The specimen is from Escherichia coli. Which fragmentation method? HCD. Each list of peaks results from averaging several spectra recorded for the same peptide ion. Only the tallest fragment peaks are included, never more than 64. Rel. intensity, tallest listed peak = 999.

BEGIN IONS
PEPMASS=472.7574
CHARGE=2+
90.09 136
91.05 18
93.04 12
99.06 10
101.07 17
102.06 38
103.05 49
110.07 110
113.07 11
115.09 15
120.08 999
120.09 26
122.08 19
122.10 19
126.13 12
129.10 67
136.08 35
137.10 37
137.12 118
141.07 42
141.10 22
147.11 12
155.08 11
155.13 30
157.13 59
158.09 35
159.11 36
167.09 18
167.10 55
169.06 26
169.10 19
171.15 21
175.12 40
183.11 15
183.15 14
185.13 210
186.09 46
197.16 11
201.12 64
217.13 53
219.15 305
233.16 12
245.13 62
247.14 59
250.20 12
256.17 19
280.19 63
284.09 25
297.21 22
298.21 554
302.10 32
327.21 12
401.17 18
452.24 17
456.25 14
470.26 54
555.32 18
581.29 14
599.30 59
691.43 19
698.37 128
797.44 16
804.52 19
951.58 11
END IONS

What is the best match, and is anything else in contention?
FVVEGDLR[Label:13C(6)15N(4)]
Confidence in the match: near certain, 99%
Could also be: n/a

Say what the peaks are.
102.06 imm(E); 120.08 imm(F); 185.13 y1+; 219.15 a2+; 247.14 b2+; 284.09 int. EGD-H2O; 298.21 y2+; 302.10 int. EGD; 401.17 int. VEGD; 470.26 y4+; 581.29 y5-H2O+; 599.30 y5+; 698.37 y6+; 797.44 y7+

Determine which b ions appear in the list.
b2.

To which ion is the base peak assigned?
m/z 120.08 is identified as imm(F), representing the immonium ion of phenylalanine.